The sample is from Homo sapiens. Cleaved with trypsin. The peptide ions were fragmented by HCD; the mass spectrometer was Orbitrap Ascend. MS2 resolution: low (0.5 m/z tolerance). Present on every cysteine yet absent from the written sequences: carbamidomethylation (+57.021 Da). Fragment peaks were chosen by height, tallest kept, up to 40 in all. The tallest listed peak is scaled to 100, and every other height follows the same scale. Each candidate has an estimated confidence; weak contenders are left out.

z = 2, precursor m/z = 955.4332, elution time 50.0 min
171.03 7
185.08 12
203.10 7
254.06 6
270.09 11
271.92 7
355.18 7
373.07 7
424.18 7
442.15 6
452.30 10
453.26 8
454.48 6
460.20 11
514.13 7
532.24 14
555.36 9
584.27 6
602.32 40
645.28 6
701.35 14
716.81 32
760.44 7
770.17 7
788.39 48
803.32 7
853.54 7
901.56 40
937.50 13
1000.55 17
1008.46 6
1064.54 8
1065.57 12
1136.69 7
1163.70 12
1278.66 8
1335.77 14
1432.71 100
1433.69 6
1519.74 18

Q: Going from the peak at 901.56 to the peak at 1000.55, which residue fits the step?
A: The two peaks differ by 98.99; this matches valine (V), residue mass 99.07.

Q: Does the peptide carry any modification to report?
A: Yes, the peptide has a heavy SILAC label on R18.

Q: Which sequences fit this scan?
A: DSSTSPGDYVLSVSENSR[+10.0083] - 99%

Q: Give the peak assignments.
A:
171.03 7 unknown
185.08 12 b2-H2O or y1
203.10 7 b2
254.06 6 y2-H2O
270.09 11 unknown
271.92 7 unknown
355.18 7 unknown
373.07 7 b4-H2O
424.18 7 unknown
442.15 6 unknown
452.30 10 unknown
453.26 8 unknown
454.48 6 unknown
460.20 11 b5-H2O
514.13 7 unknown
532.24 14 unknown
555.36 9 unknown
584.27 6 y5-H2O
602.32 40 y5
645.28 6 unknown
701.35 14 y6
716.81 32 y13^2+
760.44 7 y14^2+
770.17 7 unknown
788.39 48 y7
803.32 7 unknown
853.54 7 unknown
901.56 40 y8
937.50 13 unknown
1000.55 17 y9
1008.46 6 unknown
1064.54 8 unknown
1065.57 12 unknown
1136.69 7 unknown
1163.70 12 y10
1278.66 8 y11
1335.77 14 y12
1432.71 100 y13
1433.69 6 y13 iso1
1519.74 18 y14

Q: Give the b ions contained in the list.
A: b2.

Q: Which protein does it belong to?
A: Adapter molecule crk (CRK, P46108), residues 39 to 56.